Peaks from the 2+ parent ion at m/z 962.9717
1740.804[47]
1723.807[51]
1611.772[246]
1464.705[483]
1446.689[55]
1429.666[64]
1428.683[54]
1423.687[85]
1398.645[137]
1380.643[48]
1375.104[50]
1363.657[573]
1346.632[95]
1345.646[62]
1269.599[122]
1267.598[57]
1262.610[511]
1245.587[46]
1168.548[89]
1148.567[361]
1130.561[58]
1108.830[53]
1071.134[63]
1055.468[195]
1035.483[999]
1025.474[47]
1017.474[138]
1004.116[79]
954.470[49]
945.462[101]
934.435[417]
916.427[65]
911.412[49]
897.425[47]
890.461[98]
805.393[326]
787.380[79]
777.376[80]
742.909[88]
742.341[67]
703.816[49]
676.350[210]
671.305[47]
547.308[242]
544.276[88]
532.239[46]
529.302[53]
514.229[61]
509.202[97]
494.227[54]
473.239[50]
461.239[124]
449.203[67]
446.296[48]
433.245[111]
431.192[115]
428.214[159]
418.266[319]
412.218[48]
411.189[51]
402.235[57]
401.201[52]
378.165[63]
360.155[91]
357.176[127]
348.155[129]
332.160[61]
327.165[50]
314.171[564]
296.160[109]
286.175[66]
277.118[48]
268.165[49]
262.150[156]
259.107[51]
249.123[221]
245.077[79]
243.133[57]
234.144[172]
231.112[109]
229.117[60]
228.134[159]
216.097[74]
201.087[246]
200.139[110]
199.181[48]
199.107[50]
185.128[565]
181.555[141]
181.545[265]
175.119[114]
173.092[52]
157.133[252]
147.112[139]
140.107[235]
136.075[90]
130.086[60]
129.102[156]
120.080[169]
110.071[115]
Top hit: IAEFTTNLTEEEEK[Propionyl]SK - fairly confident, 90%
Bond coverage: 14 of 15 | Precursor neutral mass: 1923.929 Da
Peak assignments:
120.080  imm(F)
129.102  y1-H2O
130.086  y1-NH3
147.112  y1
157.133  a2
173.092  int. AE-CO
185.128  b2
200.139  int. NL-CO
201.087  int. AE
216.097  int. TN
228.134  int. NL
231.112  int. FT-H2O
234.144  y2
249.123  int. FT
259.107  int. EF-H2O
277.118  int. EF
286.175  a3
296.160  b3-H2O
314.171  b3
348.155  int. AEF
360.155  int. EFT-H2O
378.165  int. EFT
401.201  int. EK[Propionyl]S
418.266  y3
433.245  a4
449.203  int. AEFT
461.239  b4
529.302  y4-H2O
544.276  b5-H2O
547.308  y4
676.350  y5
777.376  b7
787.380  y6-H2O
805.393  y6
890.461  b8
897.425  y15-H2O^2+
916.427  y7-H2O
934.435  y7
1017.474  y8-H2O
1035.483  y8
1130.561  y9-H2O
1148.567  y9
1245.587  y10-NH3
1262.610  y10
1345.646  y11-H2O
1346.632  y11-NH3
1363.657  y11
1446.689  y12-H2O
1464.705  y12
1611.772  y13
1740.804  y14

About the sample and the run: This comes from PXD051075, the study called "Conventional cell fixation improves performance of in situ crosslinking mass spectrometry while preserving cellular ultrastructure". Species listed for the study: Escherichia coli and Homo sapiens. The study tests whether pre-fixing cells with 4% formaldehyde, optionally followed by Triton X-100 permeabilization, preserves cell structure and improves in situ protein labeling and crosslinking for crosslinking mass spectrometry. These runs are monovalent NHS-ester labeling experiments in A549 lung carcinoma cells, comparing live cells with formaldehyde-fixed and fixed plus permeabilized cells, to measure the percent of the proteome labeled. The sample: strain: A549; material: cells; treatment: 4% formaldehyde fixation; dose: 1 mM labeling reagent; time: 30 min labeling; medium: Ham's F-12K with 10% FBS. Digestion protease: trypsin. Mass spectrometer: Orbitrap Eclipse. Fragmentation method: HCD.